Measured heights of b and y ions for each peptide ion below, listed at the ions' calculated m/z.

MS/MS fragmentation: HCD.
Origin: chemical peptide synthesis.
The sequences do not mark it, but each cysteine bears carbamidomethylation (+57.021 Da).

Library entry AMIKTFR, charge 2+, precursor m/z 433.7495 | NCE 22
175.119[7.0] "y1"
203.085[52.0] "b2"
276.169[8.0] "y4(2+)"
316.169[10.0] "b3"
322.187[7.0] "y2"
332.711[85.0] "y5(2+)"
398.231[51.0] "y6(2+)"
423.235[62.0] "y3"
444.264[2.0] "b4"
545.312[2.0] "b5"
551.330[95.0] "y4"
664.414[100.0] "y5"
795.455[4.0] "y6"

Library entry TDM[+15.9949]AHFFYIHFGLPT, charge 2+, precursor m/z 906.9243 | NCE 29
217.082[3.0] "b2"
217.118[100.0] "y2"
330.202[5.0] "y3"
364.117[8.0] "b3"
435.154[4.0] "b4"
515.210[2.0] "b8(2+)"
534.292[4.0] "y5"
572.213[13.0] "b5"
640.282[41.0] "b10(2+)"
671.351[10.0] "y6"
689.851[3.0] "y11(2+)"
713.816[16.0] "b11(2+)"
719.282[12.0] "b6"
725.369[1.0] "y12(2+)"
742.327[84.0] "b12(2+)"
784.435[2.0] "y7"
798.869[40.0] "b13(2+)"
847.395[2.0] "b14(2+)"
856.401[1.0] "y14(2+)"
866.350[8.0] "b7"
947.499[3.0] "y8"
1029.413[13.0] "b8"
1094.567[5.0] "y9"
1142.498[25.0] "b9"
1241.635[6.0] "y10"
1279.556[7.0] "b10"
1378.694[3.0] "y11"
1426.625[2.0] "b11"
1483.646[3.0] "b12"
1596.730[8.0] "b13"

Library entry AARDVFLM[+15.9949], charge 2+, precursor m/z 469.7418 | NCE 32
166.053[100.0] "y1"
279.137[25.0] "y2"
299.183[4.0] "b3"
414.210[14.0] "b4"
426.206[1.0] "y3"
513.278[22.0] "b5"
660.346[87.0] "b6"
773.430[45.0] "b7"

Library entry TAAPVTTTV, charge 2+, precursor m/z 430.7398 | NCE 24
118.086[75.0] "y1"
173.092[67.0] "b2"
219.134[100.0] "y2"
244.129[30.0] "b3"
320.182[9.0] "y3"
341.182[11.0] "b4"
421.229[5.0] "y4"
440.250[15.0] "b5"
541.298[17.0] "b6"
617.350[16.0] "y6"
688.388[15.0] "y7"

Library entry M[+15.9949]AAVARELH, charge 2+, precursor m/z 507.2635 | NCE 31
156.077[100.0] "y1"
219.080[35.7] "b2"
269.161[14.3] "y2"
290.117[15.7] "b3"
373.187[2.9] "b7(2+)"
398.227[12.9] "y7(2+)"
433.746[4.3] "y8(2+)"
625.342[28.6] "y5"
724.410[32.9] "y6"
745.366[14.3] "b7"
795.447[44.3] "y7"
858.450[30.0] "b8"
866.484[14.3] "y8"

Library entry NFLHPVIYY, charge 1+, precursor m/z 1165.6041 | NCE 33
262.119[48.0] "b2"
345.145[15.0] "y2"
375.203[63.0] "b3"
458.229[4.0] "y3"
512.262[100.0] "b4"
609.314[24.0] "b5"
654.350[20.0] "y5"
708.383[36.0] "b6"
791.409[11.0] "y6"
821.467[22.0] "b7"
984.530[5.0] "b8"

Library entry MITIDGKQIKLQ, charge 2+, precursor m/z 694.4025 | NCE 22
147.076[65.0] "y1"
245.132[26.0] "b2"
260.160[40.0] "y2"
346.180[24.0] "b3"
388.255[23.0] "y3"
521.816[14.0] "y9(2+)"
564.826[20.0] "b10(2+)"
572.340[66.0] "y10(2+)"
574.291[23.0] "b5"
621.368[100.0] "b11(2+)"
628.882[12.0] "y11(2+)"
759.407[10.0] "b7"
814.515[28.0] "y7"
929.541[32.0] "y8"
1000.550[35.0] "b9"
1042.625[17.0] "y9"
1128.645[43.0] "b10"
1143.673[28.0] "y10"

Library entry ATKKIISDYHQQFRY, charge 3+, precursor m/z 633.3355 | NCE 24
173.092[3.3] "b2"
182.081[13.2] "y1"
243.129[4.4] "y3(2+)"
301.187[3.3] "b3"
338.182[2.2] "y2"
371.188[2.2] "y5(2+)"
429.282[6.6] "b4"
439.717[22.0] "y6(2+)"
485.251[7.7] "y3"
510.790[2.2] "b9(2+)"
521.249[100.0] "y7(2+)"
542.366[7.7] "b5"
578.762[3.3] "y8(2+)"
579.319[30.8] "b10(2+)"
613.309[18.7] "y4"
622.278[16.5] "y9(2+)"
643.349[9.9] "b11(2+)"
655.450[4.4] "b6"
678.820[28.6] "y10(2+)"
707.378[2.2] "b12(2+)"
735.362[39.6] "y11(2+)"
741.368[27.5] "y5"
799.410[42.8] "y12(2+)"
857.509[34.1] "b8"
863.457[11.0] "y13(2+)"
878.427[6.6] "y6"
1020.572[4.4] "b9"
1243.549[2.2] "y9"